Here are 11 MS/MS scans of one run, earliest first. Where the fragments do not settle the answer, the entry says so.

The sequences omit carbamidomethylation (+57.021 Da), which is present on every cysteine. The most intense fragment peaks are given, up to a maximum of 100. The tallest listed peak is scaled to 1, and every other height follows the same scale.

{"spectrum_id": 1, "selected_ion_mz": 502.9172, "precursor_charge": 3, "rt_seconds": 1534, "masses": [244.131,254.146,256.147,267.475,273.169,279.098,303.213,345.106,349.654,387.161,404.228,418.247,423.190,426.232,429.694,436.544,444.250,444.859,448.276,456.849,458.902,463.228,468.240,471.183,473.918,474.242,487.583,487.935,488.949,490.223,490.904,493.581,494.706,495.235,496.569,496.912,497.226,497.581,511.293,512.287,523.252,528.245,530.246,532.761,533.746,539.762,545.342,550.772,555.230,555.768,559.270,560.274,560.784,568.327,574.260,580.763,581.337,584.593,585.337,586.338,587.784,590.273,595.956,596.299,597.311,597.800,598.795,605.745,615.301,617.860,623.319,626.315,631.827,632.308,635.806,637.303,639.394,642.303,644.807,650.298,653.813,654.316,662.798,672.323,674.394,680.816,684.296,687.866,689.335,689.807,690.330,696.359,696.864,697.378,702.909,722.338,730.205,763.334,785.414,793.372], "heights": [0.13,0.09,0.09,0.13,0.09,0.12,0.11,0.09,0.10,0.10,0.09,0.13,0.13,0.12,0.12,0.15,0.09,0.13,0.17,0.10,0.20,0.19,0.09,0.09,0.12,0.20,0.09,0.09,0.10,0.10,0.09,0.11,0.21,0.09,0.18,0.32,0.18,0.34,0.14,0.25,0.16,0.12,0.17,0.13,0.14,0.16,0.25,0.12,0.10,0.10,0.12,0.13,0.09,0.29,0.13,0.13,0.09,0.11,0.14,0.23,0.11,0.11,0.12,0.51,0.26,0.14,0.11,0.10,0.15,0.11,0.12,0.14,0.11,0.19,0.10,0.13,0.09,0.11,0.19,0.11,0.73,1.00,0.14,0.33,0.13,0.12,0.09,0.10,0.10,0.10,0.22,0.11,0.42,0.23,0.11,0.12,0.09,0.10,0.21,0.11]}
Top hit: none found

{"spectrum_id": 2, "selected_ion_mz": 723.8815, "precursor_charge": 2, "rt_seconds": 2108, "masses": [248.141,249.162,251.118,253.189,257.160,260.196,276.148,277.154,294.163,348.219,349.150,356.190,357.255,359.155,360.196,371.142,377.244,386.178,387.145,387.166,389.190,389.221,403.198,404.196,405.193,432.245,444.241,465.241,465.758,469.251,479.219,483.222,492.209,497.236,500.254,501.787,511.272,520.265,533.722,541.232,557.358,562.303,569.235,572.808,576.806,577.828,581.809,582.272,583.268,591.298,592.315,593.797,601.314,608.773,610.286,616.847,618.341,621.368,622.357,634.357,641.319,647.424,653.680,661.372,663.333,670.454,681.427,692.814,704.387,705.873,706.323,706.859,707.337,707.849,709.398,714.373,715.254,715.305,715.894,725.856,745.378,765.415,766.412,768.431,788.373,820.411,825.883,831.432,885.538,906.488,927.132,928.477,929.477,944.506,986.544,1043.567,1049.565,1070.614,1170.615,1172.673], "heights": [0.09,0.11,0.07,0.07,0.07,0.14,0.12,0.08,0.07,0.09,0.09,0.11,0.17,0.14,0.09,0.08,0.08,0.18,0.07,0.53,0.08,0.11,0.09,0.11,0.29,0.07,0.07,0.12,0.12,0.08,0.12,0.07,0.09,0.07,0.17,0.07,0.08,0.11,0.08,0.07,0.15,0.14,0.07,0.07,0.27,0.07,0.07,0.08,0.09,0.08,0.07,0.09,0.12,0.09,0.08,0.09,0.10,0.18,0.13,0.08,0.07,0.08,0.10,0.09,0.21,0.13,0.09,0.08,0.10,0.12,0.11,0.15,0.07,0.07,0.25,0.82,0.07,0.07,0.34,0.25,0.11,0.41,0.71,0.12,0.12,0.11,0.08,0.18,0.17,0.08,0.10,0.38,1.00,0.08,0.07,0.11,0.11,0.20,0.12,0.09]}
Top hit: unidentified

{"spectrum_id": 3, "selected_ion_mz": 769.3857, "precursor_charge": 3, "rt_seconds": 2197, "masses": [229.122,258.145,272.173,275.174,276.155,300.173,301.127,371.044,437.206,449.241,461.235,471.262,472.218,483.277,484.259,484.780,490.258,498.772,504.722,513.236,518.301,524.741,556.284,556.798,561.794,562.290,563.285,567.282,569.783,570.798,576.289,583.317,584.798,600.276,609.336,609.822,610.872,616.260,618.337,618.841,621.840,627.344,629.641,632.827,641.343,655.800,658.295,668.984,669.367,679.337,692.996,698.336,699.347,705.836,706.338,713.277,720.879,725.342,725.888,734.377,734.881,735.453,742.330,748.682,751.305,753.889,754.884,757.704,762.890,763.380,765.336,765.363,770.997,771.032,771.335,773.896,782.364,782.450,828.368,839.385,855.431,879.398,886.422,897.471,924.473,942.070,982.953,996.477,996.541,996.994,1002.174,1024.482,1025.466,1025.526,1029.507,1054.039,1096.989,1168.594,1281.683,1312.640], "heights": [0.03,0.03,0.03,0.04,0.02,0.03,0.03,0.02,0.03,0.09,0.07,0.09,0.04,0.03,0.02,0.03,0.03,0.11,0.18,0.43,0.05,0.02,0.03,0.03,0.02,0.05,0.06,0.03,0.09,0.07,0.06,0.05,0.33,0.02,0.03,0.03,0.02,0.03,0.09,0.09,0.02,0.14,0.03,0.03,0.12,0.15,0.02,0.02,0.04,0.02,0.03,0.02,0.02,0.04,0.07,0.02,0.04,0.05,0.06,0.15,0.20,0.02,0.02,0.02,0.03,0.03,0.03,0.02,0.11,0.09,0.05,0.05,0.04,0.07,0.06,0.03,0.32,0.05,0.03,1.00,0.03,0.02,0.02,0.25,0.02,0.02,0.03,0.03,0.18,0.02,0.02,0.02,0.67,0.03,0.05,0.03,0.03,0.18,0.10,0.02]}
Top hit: not identified

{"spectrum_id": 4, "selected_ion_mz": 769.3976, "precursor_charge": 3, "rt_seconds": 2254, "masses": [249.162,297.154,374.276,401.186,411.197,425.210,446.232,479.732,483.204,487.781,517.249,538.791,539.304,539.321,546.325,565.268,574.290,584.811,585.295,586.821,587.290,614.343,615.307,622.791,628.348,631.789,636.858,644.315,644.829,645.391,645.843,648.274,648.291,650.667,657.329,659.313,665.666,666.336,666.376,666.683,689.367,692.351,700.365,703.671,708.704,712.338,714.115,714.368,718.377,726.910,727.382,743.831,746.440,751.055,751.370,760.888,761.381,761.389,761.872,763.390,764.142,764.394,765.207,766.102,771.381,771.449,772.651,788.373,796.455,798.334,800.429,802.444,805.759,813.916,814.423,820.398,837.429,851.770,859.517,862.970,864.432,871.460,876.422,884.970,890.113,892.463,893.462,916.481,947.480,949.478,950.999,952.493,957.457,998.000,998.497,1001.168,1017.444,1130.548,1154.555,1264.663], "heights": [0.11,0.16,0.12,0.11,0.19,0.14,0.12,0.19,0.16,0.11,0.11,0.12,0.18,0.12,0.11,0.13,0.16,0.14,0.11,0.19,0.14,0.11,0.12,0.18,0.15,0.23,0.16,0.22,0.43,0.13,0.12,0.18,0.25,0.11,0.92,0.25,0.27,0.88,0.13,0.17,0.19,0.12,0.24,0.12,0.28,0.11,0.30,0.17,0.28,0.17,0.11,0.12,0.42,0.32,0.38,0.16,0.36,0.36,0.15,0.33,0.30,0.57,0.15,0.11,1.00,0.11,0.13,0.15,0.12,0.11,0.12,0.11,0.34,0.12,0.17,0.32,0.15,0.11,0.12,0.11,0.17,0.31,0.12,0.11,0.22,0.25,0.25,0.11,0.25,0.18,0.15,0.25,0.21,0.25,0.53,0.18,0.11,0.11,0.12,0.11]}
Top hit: no reliable match
Several fragments fit a peptide of similar m/z: AFGKDEISVKPNGVLDNLTLHYPNEAAR [z=4] - y4 446.232, y6 657.329, b7 761.381, y7 820.398, b9 947.480, y8 957.457

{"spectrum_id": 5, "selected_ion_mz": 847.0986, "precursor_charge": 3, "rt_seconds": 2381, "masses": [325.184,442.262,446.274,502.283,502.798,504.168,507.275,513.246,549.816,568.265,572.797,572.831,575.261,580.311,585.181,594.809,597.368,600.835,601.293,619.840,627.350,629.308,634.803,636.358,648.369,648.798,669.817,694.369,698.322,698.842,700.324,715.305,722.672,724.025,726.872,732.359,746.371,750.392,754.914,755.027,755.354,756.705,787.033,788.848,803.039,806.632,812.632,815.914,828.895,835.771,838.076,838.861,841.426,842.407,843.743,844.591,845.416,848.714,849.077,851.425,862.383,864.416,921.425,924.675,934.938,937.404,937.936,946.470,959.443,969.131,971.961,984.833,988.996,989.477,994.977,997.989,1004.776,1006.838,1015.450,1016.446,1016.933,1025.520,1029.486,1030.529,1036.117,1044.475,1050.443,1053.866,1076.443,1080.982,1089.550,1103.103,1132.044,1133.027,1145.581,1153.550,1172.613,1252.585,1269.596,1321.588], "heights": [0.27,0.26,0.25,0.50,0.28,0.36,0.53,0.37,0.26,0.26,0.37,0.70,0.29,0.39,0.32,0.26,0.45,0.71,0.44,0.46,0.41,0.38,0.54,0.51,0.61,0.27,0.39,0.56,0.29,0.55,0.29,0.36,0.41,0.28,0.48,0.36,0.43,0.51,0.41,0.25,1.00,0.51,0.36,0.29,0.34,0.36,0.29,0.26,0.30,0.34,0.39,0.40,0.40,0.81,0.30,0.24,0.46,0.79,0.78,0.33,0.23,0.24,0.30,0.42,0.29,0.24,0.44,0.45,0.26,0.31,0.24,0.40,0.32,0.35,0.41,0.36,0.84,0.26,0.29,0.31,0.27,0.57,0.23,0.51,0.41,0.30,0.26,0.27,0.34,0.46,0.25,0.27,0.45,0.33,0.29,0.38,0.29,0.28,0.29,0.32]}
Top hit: unassigned

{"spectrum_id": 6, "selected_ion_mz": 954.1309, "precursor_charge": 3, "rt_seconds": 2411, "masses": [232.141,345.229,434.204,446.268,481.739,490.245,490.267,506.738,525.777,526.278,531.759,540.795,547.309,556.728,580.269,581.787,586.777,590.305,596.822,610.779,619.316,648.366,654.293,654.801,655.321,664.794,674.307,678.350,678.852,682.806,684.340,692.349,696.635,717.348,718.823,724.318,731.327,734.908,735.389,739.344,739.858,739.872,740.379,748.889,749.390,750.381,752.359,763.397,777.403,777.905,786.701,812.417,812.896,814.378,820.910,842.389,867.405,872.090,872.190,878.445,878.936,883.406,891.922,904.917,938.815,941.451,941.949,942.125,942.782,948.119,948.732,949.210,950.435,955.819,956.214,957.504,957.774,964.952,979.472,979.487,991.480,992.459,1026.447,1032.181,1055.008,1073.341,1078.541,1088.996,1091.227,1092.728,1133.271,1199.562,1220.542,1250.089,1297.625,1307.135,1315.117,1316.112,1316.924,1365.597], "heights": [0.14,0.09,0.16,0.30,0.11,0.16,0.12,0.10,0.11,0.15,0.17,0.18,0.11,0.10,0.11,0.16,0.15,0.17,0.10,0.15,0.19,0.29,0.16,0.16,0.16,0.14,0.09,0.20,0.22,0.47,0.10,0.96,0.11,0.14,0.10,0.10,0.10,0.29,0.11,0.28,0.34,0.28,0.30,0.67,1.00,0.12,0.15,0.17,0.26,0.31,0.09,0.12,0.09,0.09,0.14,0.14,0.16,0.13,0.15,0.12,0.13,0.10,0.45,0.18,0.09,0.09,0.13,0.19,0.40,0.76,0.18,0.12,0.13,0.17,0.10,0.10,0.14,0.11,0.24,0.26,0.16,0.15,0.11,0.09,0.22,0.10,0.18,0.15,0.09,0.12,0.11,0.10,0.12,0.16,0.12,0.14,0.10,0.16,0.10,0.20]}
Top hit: no reliable match

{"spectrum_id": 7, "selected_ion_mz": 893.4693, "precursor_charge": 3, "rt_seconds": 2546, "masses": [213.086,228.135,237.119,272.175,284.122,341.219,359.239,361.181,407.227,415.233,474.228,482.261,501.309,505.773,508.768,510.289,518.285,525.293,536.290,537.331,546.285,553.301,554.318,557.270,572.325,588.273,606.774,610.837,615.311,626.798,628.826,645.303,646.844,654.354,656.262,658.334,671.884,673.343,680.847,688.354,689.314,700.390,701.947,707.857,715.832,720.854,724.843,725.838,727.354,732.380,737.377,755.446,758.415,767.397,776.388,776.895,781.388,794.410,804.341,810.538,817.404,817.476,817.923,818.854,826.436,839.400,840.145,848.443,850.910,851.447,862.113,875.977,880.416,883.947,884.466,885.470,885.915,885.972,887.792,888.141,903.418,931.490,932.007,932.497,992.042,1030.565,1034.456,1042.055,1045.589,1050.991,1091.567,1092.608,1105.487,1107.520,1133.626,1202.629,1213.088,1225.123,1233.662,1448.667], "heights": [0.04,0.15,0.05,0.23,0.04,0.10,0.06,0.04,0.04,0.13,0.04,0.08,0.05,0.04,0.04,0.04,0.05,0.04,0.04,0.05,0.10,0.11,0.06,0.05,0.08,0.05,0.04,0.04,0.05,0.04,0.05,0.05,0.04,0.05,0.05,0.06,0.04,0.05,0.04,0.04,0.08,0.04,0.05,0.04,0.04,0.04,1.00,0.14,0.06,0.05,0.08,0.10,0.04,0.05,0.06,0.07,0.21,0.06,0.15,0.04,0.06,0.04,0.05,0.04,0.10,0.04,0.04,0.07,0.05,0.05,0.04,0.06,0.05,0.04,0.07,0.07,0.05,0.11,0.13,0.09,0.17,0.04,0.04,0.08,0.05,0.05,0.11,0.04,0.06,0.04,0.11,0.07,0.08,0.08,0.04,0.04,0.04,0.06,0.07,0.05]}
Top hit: none found

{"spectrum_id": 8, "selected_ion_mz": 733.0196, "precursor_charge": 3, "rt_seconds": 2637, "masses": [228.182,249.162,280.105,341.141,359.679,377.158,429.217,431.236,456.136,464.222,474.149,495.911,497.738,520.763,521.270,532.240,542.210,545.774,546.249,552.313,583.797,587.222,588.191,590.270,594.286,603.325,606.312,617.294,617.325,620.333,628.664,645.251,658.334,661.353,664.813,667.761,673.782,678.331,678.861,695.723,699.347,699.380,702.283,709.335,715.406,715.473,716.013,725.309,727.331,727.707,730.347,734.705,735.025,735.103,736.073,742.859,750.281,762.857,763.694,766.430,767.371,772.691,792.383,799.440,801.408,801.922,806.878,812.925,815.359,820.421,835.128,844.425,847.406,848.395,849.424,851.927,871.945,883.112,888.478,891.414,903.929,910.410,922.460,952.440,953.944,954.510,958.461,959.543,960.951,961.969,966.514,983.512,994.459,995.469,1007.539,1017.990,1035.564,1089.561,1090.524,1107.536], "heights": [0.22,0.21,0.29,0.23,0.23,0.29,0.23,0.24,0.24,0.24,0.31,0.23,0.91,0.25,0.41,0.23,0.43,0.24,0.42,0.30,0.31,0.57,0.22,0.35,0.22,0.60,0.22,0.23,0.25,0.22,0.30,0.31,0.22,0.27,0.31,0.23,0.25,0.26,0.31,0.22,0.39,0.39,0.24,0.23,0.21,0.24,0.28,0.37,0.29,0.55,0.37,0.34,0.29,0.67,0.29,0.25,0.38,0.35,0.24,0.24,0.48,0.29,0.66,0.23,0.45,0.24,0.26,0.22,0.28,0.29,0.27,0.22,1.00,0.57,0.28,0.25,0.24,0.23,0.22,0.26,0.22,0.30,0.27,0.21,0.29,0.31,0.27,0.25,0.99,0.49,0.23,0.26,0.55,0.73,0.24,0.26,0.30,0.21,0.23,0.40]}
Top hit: no confident match

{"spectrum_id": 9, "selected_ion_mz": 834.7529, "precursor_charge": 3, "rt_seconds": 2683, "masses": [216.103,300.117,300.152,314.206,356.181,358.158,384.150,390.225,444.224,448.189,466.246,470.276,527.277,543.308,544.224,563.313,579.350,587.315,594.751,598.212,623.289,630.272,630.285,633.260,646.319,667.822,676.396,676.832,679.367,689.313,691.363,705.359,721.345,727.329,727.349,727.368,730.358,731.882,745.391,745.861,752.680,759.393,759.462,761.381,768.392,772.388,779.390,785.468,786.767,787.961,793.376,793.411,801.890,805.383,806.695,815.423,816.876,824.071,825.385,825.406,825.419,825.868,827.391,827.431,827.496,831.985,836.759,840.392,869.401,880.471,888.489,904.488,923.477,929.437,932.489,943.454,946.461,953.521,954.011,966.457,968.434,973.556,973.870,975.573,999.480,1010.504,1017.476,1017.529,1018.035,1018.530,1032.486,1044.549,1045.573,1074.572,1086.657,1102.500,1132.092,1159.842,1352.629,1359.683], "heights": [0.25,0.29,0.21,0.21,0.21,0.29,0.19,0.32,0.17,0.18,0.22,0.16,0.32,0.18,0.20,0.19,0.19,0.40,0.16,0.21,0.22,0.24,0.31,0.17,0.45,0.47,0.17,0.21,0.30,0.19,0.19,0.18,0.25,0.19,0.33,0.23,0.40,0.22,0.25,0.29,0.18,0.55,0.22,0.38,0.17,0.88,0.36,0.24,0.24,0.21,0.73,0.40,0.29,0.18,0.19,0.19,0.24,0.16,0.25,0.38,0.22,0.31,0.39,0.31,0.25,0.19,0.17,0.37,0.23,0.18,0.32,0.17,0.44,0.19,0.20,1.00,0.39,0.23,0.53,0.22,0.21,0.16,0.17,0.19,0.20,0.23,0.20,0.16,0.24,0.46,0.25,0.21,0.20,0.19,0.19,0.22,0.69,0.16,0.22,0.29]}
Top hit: no confident match

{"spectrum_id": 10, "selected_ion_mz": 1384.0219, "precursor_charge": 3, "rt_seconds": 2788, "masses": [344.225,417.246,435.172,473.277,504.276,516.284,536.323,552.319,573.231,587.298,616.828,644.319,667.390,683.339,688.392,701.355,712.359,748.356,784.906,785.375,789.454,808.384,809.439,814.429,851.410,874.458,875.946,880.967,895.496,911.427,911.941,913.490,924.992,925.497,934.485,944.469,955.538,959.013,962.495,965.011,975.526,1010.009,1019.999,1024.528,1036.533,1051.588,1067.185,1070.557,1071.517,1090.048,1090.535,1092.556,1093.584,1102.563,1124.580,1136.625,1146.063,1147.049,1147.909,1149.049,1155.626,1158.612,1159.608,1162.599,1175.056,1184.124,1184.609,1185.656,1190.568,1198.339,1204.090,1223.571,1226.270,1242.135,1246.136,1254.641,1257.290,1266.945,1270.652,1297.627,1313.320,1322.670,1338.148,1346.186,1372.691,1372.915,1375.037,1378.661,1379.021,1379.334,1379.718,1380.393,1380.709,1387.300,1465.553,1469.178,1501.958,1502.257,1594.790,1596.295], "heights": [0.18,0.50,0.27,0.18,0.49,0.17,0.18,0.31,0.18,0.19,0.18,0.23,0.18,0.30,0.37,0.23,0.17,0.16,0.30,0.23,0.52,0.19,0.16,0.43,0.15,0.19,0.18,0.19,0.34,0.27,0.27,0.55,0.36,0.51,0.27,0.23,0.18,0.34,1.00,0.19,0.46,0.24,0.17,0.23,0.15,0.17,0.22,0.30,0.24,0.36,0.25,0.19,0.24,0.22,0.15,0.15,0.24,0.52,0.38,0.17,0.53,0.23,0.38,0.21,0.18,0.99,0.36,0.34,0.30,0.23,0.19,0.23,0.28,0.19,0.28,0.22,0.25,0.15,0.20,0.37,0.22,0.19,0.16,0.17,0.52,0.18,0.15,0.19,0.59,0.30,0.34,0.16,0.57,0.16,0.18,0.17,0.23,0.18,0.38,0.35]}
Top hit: unidentified

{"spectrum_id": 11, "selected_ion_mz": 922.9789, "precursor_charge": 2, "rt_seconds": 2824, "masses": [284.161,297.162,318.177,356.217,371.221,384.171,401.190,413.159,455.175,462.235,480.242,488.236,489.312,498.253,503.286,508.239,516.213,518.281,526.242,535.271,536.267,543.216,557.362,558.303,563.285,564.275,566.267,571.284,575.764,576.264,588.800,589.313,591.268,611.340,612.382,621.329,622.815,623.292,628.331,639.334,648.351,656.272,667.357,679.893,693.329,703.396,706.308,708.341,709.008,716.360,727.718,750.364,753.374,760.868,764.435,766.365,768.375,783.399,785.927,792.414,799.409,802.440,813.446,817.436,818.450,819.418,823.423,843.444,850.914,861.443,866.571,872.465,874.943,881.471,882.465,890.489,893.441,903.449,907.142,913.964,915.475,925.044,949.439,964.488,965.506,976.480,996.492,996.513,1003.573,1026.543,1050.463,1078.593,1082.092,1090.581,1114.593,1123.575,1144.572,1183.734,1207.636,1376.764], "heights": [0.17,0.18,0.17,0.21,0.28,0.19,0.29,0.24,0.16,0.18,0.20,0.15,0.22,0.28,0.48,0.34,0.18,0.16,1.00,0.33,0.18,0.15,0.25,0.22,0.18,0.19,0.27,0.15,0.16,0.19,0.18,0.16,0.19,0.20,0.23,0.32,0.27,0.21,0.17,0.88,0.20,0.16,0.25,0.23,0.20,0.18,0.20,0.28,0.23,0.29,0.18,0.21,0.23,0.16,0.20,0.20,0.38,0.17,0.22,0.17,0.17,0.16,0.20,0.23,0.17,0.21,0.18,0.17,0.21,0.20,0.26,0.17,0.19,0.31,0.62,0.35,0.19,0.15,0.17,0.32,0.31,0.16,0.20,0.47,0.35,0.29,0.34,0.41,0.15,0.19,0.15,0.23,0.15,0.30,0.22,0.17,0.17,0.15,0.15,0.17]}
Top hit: no confident match

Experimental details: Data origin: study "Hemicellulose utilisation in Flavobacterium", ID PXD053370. The analysed material came from Flavobacterium sp. F52. Digested with trypsin. The instrument was Orbitrap Fusion.